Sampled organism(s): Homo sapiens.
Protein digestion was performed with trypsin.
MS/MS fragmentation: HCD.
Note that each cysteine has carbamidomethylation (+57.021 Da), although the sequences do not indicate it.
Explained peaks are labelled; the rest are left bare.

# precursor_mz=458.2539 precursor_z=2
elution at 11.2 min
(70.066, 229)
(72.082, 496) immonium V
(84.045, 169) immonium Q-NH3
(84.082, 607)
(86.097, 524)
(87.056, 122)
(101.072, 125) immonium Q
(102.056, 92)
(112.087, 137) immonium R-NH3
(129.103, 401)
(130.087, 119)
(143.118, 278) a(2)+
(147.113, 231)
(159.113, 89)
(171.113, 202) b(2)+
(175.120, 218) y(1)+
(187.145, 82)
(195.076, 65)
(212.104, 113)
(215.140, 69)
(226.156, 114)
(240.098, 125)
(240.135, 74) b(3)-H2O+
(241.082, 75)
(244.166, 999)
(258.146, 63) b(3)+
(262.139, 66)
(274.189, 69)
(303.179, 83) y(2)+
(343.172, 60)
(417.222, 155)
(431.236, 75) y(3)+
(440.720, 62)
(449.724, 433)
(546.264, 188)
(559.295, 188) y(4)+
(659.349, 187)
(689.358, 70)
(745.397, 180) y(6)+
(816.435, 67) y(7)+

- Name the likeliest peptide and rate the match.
  VASVQQQR
P(correct): 0.99

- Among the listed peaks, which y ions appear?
  y1, y2, y3, y4, y6 and y7.

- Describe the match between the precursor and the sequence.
  The error is -0.1 ppm relative to the theoretical m/z of 458.2540.